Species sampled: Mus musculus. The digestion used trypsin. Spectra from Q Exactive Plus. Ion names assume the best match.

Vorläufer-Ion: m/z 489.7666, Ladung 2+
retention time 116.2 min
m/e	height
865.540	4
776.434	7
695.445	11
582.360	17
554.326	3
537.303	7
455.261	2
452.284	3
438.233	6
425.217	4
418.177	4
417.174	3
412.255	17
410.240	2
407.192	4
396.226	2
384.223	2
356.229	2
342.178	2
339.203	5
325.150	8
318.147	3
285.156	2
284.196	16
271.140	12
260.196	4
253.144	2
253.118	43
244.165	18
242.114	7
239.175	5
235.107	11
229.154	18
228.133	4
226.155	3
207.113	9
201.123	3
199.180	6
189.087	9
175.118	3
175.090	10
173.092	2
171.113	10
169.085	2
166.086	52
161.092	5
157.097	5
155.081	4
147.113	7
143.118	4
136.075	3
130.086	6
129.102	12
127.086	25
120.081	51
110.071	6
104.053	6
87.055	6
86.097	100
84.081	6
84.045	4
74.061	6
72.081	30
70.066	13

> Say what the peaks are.
166.086: y1
253.118: y2
157.097: b2
271.140: b3
384.223: b4
554.326: b6
235.107: y2-H2O
407.192: y4-H2O
537.303: b6-NH3
129.102: a2
356.229: a4
143.118: LG-CO internal
155.081: AT-H2O internal
161.092: TS-CO internal
171.113: LG internal
173.092: AT internal
189.087: TS internal
228.133: NL internal
284.196: LGL internal
285.156: GNL internal
342.178: GNLG internal
72.081: imm V
74.061: imm T
86.097: imm L/I
87.055: imm N
120.081: imm F

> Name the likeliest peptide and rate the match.
1) VGNLGLATSF - 0.99

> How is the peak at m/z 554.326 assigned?
The m/z 554.326 peak is b6, meaning the first 6 residues (VGNLGL), charge 1+.